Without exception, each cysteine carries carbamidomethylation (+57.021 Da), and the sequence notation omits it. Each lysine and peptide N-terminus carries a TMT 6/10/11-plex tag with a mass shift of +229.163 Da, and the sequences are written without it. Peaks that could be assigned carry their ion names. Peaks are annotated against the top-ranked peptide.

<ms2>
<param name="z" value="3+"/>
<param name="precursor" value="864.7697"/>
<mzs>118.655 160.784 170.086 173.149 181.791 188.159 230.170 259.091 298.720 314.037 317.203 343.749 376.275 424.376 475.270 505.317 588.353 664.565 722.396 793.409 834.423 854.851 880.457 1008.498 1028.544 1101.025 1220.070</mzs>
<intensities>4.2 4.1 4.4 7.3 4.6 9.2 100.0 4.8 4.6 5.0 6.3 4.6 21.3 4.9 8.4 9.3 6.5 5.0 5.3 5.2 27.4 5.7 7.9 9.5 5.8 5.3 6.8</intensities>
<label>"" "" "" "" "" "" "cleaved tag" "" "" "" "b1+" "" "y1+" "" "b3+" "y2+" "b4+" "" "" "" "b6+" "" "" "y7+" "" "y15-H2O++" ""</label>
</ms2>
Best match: SGTLMDYKDDEGTSEEK [good]
Chemical formula: C101[13C]12H181N22[15N]3O41S | Mass error: -0.3 ppm | Matched intensity: 66% | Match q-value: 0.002 | Protein match: Tyrosine-protein kinase JAK1 (JAK1, P23458) | Measured neutral mass: 2591.287 Da | Residues the ladder does not order: G2-T3, M5-D6, Y7-D10, E11-E15

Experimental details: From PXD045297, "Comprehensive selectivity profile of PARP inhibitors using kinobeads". Sample organism: Homo sapiens. Sample details: material: lysate mix of HEK293, K-562, HepG2 cells and placenta; method: kinobeads pull-down, TMT labelled. Protease: trypsin.